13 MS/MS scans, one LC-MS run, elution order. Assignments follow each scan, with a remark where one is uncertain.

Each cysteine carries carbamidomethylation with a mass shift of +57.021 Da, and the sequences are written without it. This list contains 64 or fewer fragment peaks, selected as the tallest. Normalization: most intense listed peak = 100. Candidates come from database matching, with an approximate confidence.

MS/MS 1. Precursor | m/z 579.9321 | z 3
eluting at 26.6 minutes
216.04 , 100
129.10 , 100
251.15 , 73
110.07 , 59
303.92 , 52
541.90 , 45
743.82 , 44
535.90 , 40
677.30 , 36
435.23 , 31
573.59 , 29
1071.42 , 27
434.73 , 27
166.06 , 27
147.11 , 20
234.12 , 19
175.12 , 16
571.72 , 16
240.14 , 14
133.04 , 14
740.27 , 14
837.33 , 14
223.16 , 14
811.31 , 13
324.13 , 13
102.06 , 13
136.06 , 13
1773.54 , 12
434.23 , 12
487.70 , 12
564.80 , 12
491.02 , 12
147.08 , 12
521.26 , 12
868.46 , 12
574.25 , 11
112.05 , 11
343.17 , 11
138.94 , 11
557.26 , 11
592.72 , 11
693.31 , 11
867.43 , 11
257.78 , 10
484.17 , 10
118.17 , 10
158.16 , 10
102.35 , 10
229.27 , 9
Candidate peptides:
1. IHTGEKPYACSECGK via the M+1 peak (very likely)
Fragment annotation: E immonium = 102.06, H immonium = 110.07, y1-H2O = 129.10, C(cam) immonium = 133.04, y1 = 147.11, a2 = 223.16, b2 = 251.15, y8 2+ = 487.70, y14 3+ = 541.90, prec-H2O 3+ = 573.59, y6 = 740.27, y13 2+ = 743.82, y7 = 811.31, y9 = 1071.42

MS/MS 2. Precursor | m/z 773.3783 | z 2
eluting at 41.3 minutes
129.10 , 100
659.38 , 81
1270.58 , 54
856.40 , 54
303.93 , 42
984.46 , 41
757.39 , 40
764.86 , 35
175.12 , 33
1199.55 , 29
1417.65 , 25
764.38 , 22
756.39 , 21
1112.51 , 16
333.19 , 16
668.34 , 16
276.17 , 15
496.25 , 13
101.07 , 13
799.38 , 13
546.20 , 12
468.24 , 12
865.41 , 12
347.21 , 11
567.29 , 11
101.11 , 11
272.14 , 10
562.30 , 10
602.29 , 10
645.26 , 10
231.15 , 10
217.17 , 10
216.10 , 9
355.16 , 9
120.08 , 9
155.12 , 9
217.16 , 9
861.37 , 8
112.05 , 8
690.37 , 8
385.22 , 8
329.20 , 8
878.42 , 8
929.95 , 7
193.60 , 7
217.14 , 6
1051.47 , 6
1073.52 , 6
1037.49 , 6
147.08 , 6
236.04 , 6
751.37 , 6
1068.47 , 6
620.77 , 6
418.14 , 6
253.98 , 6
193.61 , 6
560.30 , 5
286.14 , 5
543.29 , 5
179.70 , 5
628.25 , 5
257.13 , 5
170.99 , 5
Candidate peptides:
1. KFASQQGMTAYGTR (near certain)
Fragment annotation: Q immonium = 101.07, a1 = 101.11, F immonium = 120.08, y1 = 175.12, internal-SQ = 216.10, b2 = 276.17, b3-H2O = 329.20, y3 = 333.19, b3 = 347.21, y4 = 496.25, b5 = 562.30, y5 = 567.29, y6 = 668.34, b6 = 690.37, prec-H2O 2+ = 764.38, prec-NH3 2+ = 764.86, y7 = 799.38, y8 = 856.40, b8 = 878.42, y9 = 984.46, y10 = 1112.51, y11 = 1199.55, b12 = 1270.58, y13 = 1417.65

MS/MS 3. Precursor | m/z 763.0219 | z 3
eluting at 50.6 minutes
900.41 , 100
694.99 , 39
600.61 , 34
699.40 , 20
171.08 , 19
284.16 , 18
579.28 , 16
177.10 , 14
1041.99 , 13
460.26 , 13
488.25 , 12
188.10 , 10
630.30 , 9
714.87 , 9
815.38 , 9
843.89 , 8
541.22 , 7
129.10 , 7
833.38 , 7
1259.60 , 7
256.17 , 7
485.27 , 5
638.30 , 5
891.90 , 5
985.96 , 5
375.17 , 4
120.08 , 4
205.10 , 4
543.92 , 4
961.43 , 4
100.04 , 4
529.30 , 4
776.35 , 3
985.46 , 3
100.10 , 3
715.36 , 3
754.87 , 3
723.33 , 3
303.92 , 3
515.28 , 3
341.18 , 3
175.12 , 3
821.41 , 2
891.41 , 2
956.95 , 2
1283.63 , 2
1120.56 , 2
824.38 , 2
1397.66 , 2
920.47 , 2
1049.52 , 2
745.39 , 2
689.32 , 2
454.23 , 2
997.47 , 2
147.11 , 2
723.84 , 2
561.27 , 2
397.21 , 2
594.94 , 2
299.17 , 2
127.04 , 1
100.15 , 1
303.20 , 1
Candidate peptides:
1. GFP(+15.99)GLP(+15.99)GPSGEP(+15.99)GKQGPSGSSGER (likely)
Fragment annotation: F immonium = 120.08, internal-P(+15.99)G = 171.08, y1 = 175.12, a2 = 177.10, b2 = 205.10, internal-P(+15.99)GL = 284.16, internal-P(+15.99)GK = 299.17, internal-GLP(+15.99)G = 341.18, b4 = 375.17, internal-P(+15.99)GLP(+15.99) = 397.21, internal-P(+15.99)GLP(+15.99)G = 454.23, a5 = 460.26, b5 = 488.25, internal-P(+15.99)GPSGE = 541.22, y13 2+ = 630.30, y22 3+ = 694.99, y15 2+ = 723.33, y8 = 776.35, y17 2+ = 815.38, y9 = 833.38, y18 2+ = 843.89, y19-H2O 2+ = 891.41, y19-NH3 2+ = 891.90, y19 2+ = 900.41, y20 2+ = 956.95, y10 = 961.43, y21 2+ = 985.46, y21 2+ isotope = 985.96, y22 2+ = 1041.99, y13 = 1259.60

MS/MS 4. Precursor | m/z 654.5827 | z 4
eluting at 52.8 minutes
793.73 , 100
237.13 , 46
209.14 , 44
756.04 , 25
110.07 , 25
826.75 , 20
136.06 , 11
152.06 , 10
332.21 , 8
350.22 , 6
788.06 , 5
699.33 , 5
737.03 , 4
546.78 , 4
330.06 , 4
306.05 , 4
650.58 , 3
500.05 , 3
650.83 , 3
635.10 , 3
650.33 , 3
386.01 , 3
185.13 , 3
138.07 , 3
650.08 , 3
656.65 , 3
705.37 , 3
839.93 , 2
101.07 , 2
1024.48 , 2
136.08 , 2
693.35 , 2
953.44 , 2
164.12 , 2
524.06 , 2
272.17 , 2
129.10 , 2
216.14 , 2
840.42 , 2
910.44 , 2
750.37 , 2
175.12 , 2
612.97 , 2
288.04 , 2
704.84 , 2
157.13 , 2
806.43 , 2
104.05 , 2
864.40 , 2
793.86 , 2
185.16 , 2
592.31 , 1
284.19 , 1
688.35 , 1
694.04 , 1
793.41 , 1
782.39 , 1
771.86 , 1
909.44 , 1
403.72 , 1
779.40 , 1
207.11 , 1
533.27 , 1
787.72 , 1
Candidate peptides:
1. HVIGLQMGSNR(+14.02)GASQAGMTGYGRPR (likely)
Fragment annotation: Q immonium = 101.07, M immonium = 104.05, H immonium = 110.07, Y immonium = 136.08, y1 = 175.12, a2 = 209.14, b2 = 237.13, y2 = 272.17, internal-IGL = 284.19, b3-H2O = 332.21, b3 = 350.22, y7 2+ = 403.72, y10 2+ = 533.27, y18 3+ = 612.97, prec-H2O 4+ = 650.08, prec-NH3 4+ = 650.33, prec-NH3 4+ isotope = 650.58, prec-NH3 4+ 2nd isotope = 650.83, b20 3+ = 656.65, y6-NH3 = 688.35, y20 3+ = 699.33, y14 2+ = 704.84, y21 3+ = 737.03, y22 3+ = 756.04, y23 3+ = 793.73, y7 = 806.43, y24 3+ = 826.75, b17 2+ = 839.93, y18-NH3 2+ = 910.44

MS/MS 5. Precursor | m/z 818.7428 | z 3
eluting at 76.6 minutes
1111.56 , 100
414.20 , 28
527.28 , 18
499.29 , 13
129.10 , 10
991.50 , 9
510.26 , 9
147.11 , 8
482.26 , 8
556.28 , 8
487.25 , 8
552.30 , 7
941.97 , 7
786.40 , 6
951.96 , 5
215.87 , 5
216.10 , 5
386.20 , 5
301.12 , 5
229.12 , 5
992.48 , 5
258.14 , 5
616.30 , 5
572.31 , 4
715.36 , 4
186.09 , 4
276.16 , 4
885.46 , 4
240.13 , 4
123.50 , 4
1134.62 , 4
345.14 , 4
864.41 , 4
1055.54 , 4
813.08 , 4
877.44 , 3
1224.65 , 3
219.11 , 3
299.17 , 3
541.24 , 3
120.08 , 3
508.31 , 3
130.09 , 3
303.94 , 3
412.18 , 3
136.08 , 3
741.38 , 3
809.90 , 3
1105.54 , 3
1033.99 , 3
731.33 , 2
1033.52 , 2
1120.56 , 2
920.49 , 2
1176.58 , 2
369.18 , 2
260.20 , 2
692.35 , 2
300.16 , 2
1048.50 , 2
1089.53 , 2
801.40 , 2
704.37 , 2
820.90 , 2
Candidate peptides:
1. TNEKVELQELNDRFAN(+0.98)YIEK (likely)
2. TNEKVELQELN(+0.98)DRFANYIEK (long shot)
Fragment annotation (top candidate): F immonium = 120.08, y1-H2O = 129.10, y1-NH3 = 130.09, Y immonium = 136.08, y1 = 147.11, b2 = 216.10, internal-FA = 219.11, internal-VE = 229.12, y2-H2O = 258.14, y2 = 276.16, b3 = 345.14, y4 = 552.30, b5 = 572.31, y11 2+ = 692.35, prec-NH3 3+ = 813.08, y13 2+ = 820.90, y14 2+ = 877.44, y15 2+ = 941.97, b16 2+ = 951.96, y16 2+ = 991.50, y17 2+ = 1055.54, y18-NH3 2+ = 1111.56

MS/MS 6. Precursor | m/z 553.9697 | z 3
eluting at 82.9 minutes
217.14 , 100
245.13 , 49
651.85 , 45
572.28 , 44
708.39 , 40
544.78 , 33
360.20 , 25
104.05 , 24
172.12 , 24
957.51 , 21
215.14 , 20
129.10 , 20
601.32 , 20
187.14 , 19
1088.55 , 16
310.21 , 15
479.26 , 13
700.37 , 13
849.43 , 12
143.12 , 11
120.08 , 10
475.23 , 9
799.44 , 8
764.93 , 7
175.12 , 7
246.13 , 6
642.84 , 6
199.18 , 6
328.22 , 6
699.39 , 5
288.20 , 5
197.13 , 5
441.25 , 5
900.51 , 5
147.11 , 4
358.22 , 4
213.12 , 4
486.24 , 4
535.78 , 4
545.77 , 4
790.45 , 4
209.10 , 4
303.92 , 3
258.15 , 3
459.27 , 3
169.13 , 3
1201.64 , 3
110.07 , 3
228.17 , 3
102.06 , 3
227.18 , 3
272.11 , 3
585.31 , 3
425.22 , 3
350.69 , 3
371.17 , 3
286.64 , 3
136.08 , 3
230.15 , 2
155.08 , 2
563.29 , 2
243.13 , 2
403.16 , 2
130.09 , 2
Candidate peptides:
1. MLITIMGTVKPN(+0.98)ANR (very likely)
Fragment annotation: M immonium = 104.05, y1 = 175.12, internal-IT-CO = 187.14, internal-IT-H2O = 197.13, internal-LI-CO = 199.18, internal-IT = 215.14, a2 = 217.14, internal-LI = 227.18, internal-VK = 228.17, b2 = 245.13, internal-GTV = 258.15, y5 2+ = 286.64, internal-LIT-H2O = 310.21, internal-LIT = 328.22, y6 2+ = 350.69, b3 = 358.22, y3 = 360.20, b4-H2O = 441.25, b4 = 459.27, y4 = 475.23, y9 2+ = 479.26, y10-H2O 2+ = 535.78, y10 2+ = 544.78, y5 = 572.28, y11 2+ = 601.32, y12-H2O 2+ = 642.84, y12 2+ = 651.85, y13-H2O 2+ = 699.39, y6 = 700.37, y13 2+ = 708.39, y14 2+ = 764.93, y7 = 799.44, y9 = 957.51, y10 = 1088.55, y11 = 1201.64

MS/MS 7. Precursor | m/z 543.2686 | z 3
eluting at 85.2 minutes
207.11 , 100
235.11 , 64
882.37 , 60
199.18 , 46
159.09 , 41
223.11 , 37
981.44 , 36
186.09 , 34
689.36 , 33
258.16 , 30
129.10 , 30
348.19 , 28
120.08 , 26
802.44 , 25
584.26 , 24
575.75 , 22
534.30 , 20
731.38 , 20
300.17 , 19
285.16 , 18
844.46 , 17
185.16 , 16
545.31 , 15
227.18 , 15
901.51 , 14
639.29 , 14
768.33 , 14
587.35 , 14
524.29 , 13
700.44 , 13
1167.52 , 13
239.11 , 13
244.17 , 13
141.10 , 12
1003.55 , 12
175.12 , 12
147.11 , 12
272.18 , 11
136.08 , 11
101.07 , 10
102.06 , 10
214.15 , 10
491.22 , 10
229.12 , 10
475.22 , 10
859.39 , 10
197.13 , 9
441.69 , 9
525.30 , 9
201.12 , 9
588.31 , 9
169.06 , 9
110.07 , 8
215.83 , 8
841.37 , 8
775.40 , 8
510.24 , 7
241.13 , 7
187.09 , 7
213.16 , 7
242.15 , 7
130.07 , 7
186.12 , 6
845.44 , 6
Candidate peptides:
1. SFLIWVNEEDHT(-18.01)R (likely)
2. SFLIWVNEED(-18.01)HTR (long shot)
Fragment annotation (top candidate): E immonium = 102.06, H immonium = 110.07, F immonium = 120.08, W immonium = 159.09, y1 = 175.12, internal-LI-CO = 199.18, a2 = 207.11, internal-LI = 227.18, b2 = 235.11, y2-NH3 = 241.13, internal-IW-CO = 272.18, internal-IW = 300.17, b3 = 348.19, y7 2+ = 441.69, y8 2+ = 491.22, y4 = 510.24, y9-NH3 2+ = 575.75, y9 2+ = 584.26, y5 = 639.29, y6 = 768.33, y7 = 882.37, y8 = 981.44, y9 = 1167.52

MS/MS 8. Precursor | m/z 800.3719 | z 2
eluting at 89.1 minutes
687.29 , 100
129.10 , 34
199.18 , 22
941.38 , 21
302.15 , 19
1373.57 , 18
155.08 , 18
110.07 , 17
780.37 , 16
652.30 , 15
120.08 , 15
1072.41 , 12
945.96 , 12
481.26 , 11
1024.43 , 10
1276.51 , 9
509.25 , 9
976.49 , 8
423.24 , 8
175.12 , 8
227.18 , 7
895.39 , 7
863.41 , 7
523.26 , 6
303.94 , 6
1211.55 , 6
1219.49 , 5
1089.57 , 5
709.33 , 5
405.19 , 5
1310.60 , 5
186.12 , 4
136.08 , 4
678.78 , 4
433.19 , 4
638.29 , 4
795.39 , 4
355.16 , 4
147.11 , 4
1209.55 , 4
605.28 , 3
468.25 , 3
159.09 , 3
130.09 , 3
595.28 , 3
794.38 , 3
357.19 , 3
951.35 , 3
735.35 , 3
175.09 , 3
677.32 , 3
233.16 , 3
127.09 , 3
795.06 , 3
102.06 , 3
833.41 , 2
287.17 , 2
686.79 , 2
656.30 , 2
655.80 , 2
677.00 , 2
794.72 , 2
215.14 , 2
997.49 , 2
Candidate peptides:
1. IIPGFMCQ(+0.98)GGDFTR (near certain)
Fragment annotation: F immonium = 120.08, internal-PG-CO = 127.09, internal-PG = 155.08, y1 = 175.12, a2 = 199.18, b2 = 227.18, internal-PGF = 302.15, y3 = 423.24, internal-PGFM = 433.19, y5 = 595.28, y6 = 652.30, y12-NH3 2+ = 678.78, y12 2+ = 687.29, y8 = 941.38, y10 = 1219.49, y11 = 1276.51, y12 = 1373.57

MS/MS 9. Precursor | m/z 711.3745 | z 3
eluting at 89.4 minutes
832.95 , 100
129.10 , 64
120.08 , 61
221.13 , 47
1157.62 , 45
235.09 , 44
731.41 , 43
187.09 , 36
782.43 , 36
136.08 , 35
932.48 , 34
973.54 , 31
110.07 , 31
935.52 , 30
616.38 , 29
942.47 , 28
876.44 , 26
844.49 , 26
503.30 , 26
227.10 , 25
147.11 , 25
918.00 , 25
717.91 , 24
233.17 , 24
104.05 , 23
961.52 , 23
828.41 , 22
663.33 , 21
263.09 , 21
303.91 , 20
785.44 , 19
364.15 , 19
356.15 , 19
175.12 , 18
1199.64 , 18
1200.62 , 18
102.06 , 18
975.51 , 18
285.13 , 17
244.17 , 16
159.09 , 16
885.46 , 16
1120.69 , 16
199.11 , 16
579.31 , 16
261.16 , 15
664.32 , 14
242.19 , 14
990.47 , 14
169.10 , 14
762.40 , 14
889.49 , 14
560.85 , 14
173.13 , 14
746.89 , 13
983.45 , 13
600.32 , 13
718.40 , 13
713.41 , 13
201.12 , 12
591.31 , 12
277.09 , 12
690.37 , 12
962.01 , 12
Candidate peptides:
1. KLDVSIEM(+15.99)PEELDISQLR via the M+1 peak (very likely)
Fragment annotation: E immonium = 102.06, M immonium = 104.05, y1 = 175.12, b2 = 242.19, internal-PEE = 356.15, y4 = 503.30, y10-H2O 2+ = 591.31, y10 2+ = 600.32, y5 = 616.38, y6 = 731.41, b7 = 785.44, y7 = 844.49, b8 = 932.48, y8 = 973.54, y10 = 1199.64

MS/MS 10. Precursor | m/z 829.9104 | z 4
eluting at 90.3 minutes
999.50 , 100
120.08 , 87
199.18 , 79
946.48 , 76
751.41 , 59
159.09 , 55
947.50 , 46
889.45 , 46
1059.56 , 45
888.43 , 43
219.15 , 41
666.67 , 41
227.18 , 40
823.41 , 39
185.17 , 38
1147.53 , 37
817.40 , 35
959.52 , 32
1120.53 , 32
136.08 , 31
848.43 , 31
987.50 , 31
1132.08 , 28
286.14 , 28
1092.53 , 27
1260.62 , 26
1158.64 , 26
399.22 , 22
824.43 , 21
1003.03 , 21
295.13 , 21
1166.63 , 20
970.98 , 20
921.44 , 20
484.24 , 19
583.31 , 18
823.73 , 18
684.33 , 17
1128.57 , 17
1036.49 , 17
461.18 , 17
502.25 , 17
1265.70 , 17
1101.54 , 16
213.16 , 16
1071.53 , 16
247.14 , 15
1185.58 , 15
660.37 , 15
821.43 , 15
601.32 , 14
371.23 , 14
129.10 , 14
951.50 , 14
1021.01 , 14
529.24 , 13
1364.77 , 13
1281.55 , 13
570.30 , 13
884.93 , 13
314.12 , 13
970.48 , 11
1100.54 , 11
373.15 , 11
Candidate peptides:
1. VDHQTGPIVWGEPGTN(+0.98)GQHAFYQLIHQGTK (toss-up)
Fragment annotation: F immonium = 120.08, y1-H2O = 129.10, Y immonium = 136.08, W immonium = 159.09, internal-WGE = 373.15, y5 = 570.30, y18 3+ = 666.67, y22 3+ = 823.73, b8 = 848.43, y26 3+ = 946.48, b9 = 947.50, y18 2+ = 999.50, y20 2+ = 1092.53, y21 2+ = 1185.58

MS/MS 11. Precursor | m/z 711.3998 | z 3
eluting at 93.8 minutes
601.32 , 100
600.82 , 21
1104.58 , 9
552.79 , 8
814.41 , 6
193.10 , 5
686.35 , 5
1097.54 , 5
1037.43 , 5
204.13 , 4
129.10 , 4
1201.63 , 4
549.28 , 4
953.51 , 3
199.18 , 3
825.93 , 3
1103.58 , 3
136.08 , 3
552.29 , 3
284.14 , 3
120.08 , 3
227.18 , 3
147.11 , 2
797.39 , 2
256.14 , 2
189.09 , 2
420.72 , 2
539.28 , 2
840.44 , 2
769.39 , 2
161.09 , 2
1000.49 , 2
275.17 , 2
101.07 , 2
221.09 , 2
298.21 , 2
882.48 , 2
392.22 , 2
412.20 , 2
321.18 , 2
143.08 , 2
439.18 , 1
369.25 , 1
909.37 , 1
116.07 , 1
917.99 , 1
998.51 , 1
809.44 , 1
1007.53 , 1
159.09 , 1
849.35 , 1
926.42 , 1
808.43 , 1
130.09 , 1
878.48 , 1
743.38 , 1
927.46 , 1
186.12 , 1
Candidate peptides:
1. LLAALLEDEGGN(-17.03)GRPLLQAAK (long shot)
2. LLAALLEDEGGNGRPLLQ(-17.03)AAK (long shot)
Fragment annotation (top candidate): Q immonium = 101.07, y1-H2O = 129.10, y1-NH3 = 130.09, y1 = 147.11, a2 = 199.18, b2 = 227.18, b3 = 298.21, b4 = 369.25, y15 2+ = 769.39, y16 2+ = 825.93, y17 2+ = 882.48, y18 2+ = 917.99, y19 2+ = 953.51

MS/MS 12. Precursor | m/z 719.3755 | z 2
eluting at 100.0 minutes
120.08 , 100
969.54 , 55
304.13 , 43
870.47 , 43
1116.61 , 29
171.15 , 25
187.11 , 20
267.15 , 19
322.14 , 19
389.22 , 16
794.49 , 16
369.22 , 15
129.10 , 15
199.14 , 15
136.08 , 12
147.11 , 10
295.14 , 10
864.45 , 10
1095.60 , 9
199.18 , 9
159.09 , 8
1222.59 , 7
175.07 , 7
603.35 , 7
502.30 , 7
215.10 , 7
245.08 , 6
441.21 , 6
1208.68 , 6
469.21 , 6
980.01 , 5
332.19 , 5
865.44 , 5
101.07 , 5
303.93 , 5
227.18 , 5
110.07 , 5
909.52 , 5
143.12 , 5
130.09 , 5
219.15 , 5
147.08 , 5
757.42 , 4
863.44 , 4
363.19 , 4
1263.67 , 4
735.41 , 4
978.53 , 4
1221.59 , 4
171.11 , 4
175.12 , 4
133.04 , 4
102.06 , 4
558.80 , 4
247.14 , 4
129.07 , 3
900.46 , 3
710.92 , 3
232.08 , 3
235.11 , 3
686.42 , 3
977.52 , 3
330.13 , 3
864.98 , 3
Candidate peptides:
1. SSFFVN(-17.03)GLTLGGQK (likely)
Fragment annotation: Q immonium = 101.07, F immonium = 120.08, y1-H2O = 129.10, y1-NH3 = 130.09, internal-GL-CO = 143.12, a2 = 147.08, y1 = 147.11, internal-GL = 171.11, b2 = 175.07, internal-FV-CO = 219.15, internal-SF = 235.11, internal-FV = 247.14, internal-FF-CO = 267.15, internal-FF = 295.14, b3-H2O = 304.13, b3 = 322.14, y3 = 332.19, y4 = 389.22, a4 = 441.21, b4 = 469.21, y5 = 502.30, y11 2+ = 558.80, y6 = 603.35, y9 = 870.47, y10 = 969.54, y11 = 1116.61, y12 = 1263.67

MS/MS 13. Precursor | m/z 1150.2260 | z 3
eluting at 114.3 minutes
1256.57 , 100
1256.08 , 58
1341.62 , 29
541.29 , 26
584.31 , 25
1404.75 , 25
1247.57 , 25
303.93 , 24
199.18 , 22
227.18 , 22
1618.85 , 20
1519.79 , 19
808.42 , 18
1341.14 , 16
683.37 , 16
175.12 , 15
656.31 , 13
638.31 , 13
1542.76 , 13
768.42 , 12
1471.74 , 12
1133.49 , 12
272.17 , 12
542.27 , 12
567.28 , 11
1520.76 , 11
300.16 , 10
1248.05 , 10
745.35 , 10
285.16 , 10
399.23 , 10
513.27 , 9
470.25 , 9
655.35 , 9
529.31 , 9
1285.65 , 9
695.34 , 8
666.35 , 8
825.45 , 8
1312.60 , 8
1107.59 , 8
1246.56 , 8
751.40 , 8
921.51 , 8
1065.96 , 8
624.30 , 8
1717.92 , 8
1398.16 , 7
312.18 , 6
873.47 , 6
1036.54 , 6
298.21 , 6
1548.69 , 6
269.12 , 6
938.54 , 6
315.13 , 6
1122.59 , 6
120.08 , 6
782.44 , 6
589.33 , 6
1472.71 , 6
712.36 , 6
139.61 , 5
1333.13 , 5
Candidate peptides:
1. ILAQDNLGLPNGLTFDAFSSQLCW(+31.99)VDAGTHR (toss-up)
Fragment annotation: F immonium = 120.08, y1 = 175.12, a2 = 199.18, b2 = 227.18, internal-PNG = 269.12, internal-NLG = 285.16, b3 = 298.21, y2 = 312.18, internal-AQD = 315.13, y4 = 470.25, y5 = 541.29, b6-NH3 = 638.31, b6 = 655.35, y6 = 656.31, b7-NH3 = 751.40, b7 = 768.42, b8-NH3 = 808.42, b8 = 825.45, b9-NH3 = 921.51, b9 = 938.54, y9 = 1133.49, y10 = 1246.56, y22-NH3 2+ = 1247.57, y22 2+ = 1256.08, y22 2+ isotope = 1256.57, y23 2+ = 1312.60, y24 2+ = 1341.14, y13 = 1548.69

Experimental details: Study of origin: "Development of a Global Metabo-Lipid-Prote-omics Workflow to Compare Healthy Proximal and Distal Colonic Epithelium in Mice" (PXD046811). Biological source: Mus musculus. Protease used: trypsin. For these measurements the instrument was Q Exactive HF-X and fragmentation was done by HCD.